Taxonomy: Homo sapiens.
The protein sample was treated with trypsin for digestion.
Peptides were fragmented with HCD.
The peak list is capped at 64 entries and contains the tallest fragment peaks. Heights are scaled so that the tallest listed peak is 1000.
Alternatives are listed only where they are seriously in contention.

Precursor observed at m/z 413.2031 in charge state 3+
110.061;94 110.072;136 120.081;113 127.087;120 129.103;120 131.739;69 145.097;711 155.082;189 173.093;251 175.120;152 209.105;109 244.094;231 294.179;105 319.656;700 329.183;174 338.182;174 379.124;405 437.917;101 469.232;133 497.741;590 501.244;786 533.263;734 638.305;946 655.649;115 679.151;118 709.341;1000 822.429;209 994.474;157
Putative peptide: ATAGDIAHYYR, probability 99%
Modifications: none
Monoisotopic mass: 1236.5887 Da
Error: -1.0 ppm
Backbone bonds with an ion: 9 of 10
From protein: Oxidative stress-induced growth inhibitor 1 (OSGIN1, Q9UJX0)
Position in protein: 170-180
Protein's organism: Homo sapiens
Residues whose order the peaks leave open: A1-T2
Marked peaks:
110.072: immonium H
145.097: a2+
155.082: b2-H2O+
173.093: b2+
175.120: y1+
209.105: int. AH
244.094: int. AGD
319.656: y4++
338.182: y2+
469.232: y7++
497.741: y8++
501.244: y3+
533.263: y9++
638.305: y4+
709.341: y5+
822.429: y6+
994.474: y8+